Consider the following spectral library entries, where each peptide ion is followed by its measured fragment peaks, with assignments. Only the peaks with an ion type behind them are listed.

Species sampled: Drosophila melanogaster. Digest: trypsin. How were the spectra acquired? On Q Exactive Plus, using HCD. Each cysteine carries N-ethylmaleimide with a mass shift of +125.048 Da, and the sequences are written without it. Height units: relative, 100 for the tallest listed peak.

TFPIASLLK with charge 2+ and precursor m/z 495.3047
70.066; 33 [immonium P]
74.061; 3 [a1]
84.081; 10 [immonium K-NH3]
86.097; 53 [immonium L/I]
120.081; 26 [immonium F]
129.102; 12 [y1-H2O]
130.086; 9 [y1-NH3]
147.113; 12 [y1]
173.129; 3 [internal SL-CO]
183.149; 18 [internal PI-CO]
201.124; 3 [internal SL]
211.144; 7 [internal PI]
221.129; 100 [a2]
249.123; 16 [b2]
260.197; 3 [y2]
272.160; 2 [internal IAS]
282.182; 4 [internal PIA]
369.214; 3 [internal PIAS]
371.247; 78 [y7++]
373.282; 2 [y3]
385.245; 2 [internal IASL]
444.782; 2 [y8++]
460.314; 3 [y4]
482.297; 7 [internal PIASL]
531.351; 20 [y5]
595.381; 4 [internal PIASLL]
644.434; 11 [y6]
741.487; 55 [y7]
Certainty: firm, 99%

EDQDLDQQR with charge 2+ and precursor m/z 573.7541
84.045; 29 [immonium E-H2O]
86.097; 36 [immonium L/I]
101.072; 63 [immonium Q]
102.056; 20 [a1]
175.119; 42 [y1]
227.067; 22 [b2-H2O]
245.078; 17 [b2]
303.177; 52 [y2]
355.124; 38 [b3-H2O]
414.210; 17 [y3-NH3]
431.236; 50 [y3]
442.714; 18 [y7-H2O++]
470.153; 68 [b4-H2O]
546.263; 100 [y4]
659.348; 56 [y5]
774.374; 61 [y6]
902.430; 22 [y7]
Certainty: firm, 99%

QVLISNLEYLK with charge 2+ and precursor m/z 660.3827
101.071; 13 [a1]
102.055; 5 [immonium E]
129.102; 28 [y1-H2O]
130.086; 14 [y1-NH3]
136.076; 34 [immonium Y]
147.113; 29 [y1]
183.113; 30 [internal IS-H2O]
199.181; 38 [internal LI-CO]
200.139; 80 [a2]
201.123; 7 [internal IS]
210.124; 28 [b2-H2O]
211.108; 9 [b2-NH3]
215.139; 5 [internal LE-CO]
227.175; 19 [internal LI]
228.134; 48 [b2]
243.134; 4 [internal LE]
260.197; 15 [y2]
315.167; 4 [internal ISN]
323.208; 18 [b3-H2O]
324.192; 15 [b3-NH3]
341.218; 24 [b3]
423.260; 17 [y3]
436.294; 4 [b4-H2O]
437.275; 4 [b4-NH3]
444.208; 4 [internal SNLE]
490.278; 6 [y8++]
538.309; 3 [y9-NH3++]
552.301; 7 [y4]
637.366; 4 [b6-H2O]
651.377; 91 [prec-H2O++]
665.387; 6 [y5]
750.446; 5 [b7-H2O]
779.431; 14 [y6]
866.462; 100 [y7]
879.491; 8 [b8-H2O]
979.545; 47 [y8]
1042.552; 9 [b9-H2O]
1092.639; 62 [y9]
1155.636; 6 [b10-H2O]
Certainty: firm, 99%

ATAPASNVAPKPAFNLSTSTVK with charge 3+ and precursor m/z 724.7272
155.082; 41 [b2-H2O]
173.092; 12 [b2]
226.119; 30 [b3-H2O]
240.134; 3 [internal APA]
256.129; 6 [internal PAS]
297.193; 4 [internal APK]
370.172; 5 [internal PASN]
469.241; 13 [internal PASNV]
540.278; 14 [internal PASNVA]
582.817; 11 [y11++]
622.341; 10 [y6]
643.686; 80 [y19+++]
646.864; 5 [y12++]
667.365; 24 [y20+++]
695.391; 13 [y13++]
730.909; 27 [y14++]
735.426; 4 [y7]
780.445; 10 [y15++]
837.465; 12 [y16++]
849.472; 6 [y8]
880.981; 34 [y17++]
916.500; 21 [y18++]
956.021; 5 [y19-H2O++]
965.025; 100 [y19++]
996.541; 6 [y9]
1000.544; 26 [y20++]
1164.626; 24 [y11]
1389.776; 20 [y13]
1460.816; 7 [y14]
Certainty: firm, 99%